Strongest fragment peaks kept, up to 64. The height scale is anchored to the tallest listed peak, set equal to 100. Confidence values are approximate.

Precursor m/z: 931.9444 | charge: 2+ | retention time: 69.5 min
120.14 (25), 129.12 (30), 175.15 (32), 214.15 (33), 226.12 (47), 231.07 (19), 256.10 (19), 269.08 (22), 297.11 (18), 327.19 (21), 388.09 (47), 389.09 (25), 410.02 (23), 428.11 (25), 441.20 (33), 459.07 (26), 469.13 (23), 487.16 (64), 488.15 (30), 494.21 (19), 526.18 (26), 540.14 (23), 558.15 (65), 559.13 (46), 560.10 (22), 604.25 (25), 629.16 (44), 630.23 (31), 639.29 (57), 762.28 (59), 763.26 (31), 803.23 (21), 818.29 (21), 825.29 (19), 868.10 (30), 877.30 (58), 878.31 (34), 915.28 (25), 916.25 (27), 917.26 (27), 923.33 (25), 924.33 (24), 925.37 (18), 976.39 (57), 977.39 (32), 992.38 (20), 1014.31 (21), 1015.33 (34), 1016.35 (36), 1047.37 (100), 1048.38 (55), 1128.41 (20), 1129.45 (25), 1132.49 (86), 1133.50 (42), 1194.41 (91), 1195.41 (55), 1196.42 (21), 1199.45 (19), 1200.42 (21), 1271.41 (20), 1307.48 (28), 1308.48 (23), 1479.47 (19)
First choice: AGPASGDLFAVDSEELER 0.99
Calculated monoisotopic mass: 1861.8694 Da
Intensity explained: 41%
Backbone bonds with an ion: 12 of 17
From protein: Uncharacterized protein (A0A913XQA7)
Position in protein: 279-296
Stretches of unproven order: A1-G2, S13-E17
Labelled peaks: 120.14 = Imm-F; 129.12 = b2+; 175.15 = y1+; 226.12 = b3+; 269.08 = a4+; 297.11 = b4+; 441.20 = b6+; 762.28 = y6+; 763.26 = y6+ 13C; 868.10 = y16++; 877.30 = y7+; 878.31 = y7+ 13C; 976.39 = y8+; 977.39 = y8+ 13C; 1047.37 = y9+; 1048.38 = y9+ 13C; 1194.41 = y10+; 1195.41 = y10+ 13C; 1307.48 = y11+; 1308.48 = y11+ 13C; 1479.47 = y13+

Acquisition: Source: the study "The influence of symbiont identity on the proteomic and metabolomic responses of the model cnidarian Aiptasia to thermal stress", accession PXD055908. The sample analysed here came from Exaiptasia diaphana. The study asks how the identity of the dinoflagellate symbiont (native Breviolum minutum versus non-native Symbiodinium microadriaticum or Durusdinium trenchii) shapes the host proteome and metabolome response of the anemone Aiptasia to heat stress. Inoculated anemones were kept at control temperature or ramped to 32 °C, with 5 replicate jars per symbiont and temperature, and the host fraction was analysed. Recorded for this sample: material: host tissue fraction (symbionts removed). The protease here was trypsin. The measurements used Orbitrap Fusion Lumos as the mass spectrometer and HCD for fragmentation. Fragment masses are of low resolution, good to about 0.5 m/z.